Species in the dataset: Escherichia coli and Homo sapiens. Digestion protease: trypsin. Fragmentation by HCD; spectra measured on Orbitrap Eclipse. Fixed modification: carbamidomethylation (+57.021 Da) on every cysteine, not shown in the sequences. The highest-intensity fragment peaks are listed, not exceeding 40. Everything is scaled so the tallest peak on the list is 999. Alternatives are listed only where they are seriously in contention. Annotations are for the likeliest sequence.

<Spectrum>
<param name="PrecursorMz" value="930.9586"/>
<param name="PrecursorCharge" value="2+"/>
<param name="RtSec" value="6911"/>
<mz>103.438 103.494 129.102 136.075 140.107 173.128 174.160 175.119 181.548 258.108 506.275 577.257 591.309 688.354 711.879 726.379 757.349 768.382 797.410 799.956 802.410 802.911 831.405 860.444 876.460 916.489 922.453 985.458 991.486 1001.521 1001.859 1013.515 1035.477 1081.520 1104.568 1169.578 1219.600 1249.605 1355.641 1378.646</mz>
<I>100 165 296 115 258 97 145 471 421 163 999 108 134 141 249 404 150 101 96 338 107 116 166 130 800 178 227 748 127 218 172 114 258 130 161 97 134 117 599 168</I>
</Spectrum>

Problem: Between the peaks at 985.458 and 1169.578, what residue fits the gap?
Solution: Measured gap 184.120 versus residue mass 184.121: a match to lysine (K) with propionylation.

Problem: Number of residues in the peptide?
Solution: 16 residues long.

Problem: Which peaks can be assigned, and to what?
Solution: 175.12 is y1 +R; 506.28 is y4 +SMI; 876.46 is y7 +K(+56.03)AD; 991.49 is y8 +D; 1104.57 is y9 +L; 1219.60 is y10 +D; 688.35 is y11^2 +R; 802.41 is y13^2 +VE; 258.11 is b3 +AGE; 757.35 is b7; 985.46 is b9 +LD; 1169.58 is b10 +K(+56.03); 1355.64 is b12 +AD; 922.45 is precursor-17^2; 802.91 is y13^2 13C

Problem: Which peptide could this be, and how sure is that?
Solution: AGEVERDLDK(+56.03)ADSMIR (probable)